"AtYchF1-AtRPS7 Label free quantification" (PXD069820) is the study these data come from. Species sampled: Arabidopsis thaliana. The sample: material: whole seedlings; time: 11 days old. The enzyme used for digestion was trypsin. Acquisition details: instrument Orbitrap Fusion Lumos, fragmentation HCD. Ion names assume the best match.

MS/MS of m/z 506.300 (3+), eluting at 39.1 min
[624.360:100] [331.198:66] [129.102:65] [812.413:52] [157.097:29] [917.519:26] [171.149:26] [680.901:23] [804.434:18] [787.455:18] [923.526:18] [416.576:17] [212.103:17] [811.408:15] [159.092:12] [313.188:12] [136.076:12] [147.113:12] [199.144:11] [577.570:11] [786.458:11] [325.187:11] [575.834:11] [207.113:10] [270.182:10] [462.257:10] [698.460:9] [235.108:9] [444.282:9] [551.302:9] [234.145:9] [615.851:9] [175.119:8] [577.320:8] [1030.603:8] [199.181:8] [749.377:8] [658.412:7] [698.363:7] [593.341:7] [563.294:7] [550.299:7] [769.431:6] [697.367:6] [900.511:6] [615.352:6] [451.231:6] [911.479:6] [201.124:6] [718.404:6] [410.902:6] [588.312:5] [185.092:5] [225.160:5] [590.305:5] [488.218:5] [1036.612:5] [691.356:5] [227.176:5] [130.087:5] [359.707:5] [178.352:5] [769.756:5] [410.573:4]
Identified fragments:
147.113,y1
234.145,y2
331.198,y3
444.282,y4
658.412,y6
923.526,y8
1036.612,y9
575.834,y10²⁺
624.360,y11²⁺
416.576,y11³⁺
680.901,y12²⁺
157.097,b2
270.182,b3
130.087,y1-NH3
313.188,y3-H2O
615.352,y11-H2O²⁺
615.851,y11-NH3²⁺
129.102,a2
185.092,internal-PS
199.181,internal-LL-CO
212.103,internal-PN
227.176,internal-LL
325.187,internal-LPN
590.305,internal-PNIHQ
691.356,internal-PNIHQT
Proposed sequence: GVLPNIHQTLLPSK
P(correct): 0.99
Other possibilities: -
Calculated monoisotopic mass: 1515.8773 Da
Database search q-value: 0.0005
Observed mass: 1515.878 Da
Peptide ends: one end was not made by the enzyme